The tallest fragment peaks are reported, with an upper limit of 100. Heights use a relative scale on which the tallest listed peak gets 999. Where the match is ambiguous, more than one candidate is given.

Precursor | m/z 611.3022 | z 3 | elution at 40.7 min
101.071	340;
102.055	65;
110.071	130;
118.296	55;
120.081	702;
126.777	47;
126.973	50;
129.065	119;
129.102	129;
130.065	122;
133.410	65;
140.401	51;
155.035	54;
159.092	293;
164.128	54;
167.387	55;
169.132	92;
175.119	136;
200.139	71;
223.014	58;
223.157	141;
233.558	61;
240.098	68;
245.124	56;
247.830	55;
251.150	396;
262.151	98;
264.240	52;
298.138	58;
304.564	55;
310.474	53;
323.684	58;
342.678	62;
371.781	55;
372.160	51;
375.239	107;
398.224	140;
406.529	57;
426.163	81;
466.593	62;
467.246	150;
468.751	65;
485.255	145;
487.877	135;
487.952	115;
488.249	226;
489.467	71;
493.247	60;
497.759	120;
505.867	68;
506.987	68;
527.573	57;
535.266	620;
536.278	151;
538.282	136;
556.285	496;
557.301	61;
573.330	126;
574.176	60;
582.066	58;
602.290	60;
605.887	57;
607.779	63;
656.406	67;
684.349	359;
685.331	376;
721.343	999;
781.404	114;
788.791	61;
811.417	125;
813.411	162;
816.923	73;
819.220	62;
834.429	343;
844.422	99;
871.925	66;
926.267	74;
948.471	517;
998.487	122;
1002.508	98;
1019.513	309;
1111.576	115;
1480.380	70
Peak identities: 101.07 imm Q, 110.07 imm H, 120.08 imm F, 159.09 imm W, 175.12 y1, 223.16 a2, 245.12 y2-NH3, 251.15 b2, 262.15 y2, 342.68 b6²⁺, 375.24 y3, 398.22 b3, 467.25 b4-H2O, 485.26 b4, 535.27 y4, 538.28 b5-H2O, 556.29 b5, 684.35 b6, 721.34 y5, 834.43 y6, 948.47 y7, 998.49 b9, 1019.51 y8
Top candidate: HLFSAQQ(deam)ANLWC(cam)LSR
Certainty: weak
Competing matches: HLFSAQQANLWC(cam)LSR isolated at M+1 [very weak]; HLFSAQ(deam)QANLWC(cam)LSR [very weak]
Protein: Thyroglobulin (TG, P01266)

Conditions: Derived from Homo sapiens. The protease here was trypsin. The method of fragmentation was HCD.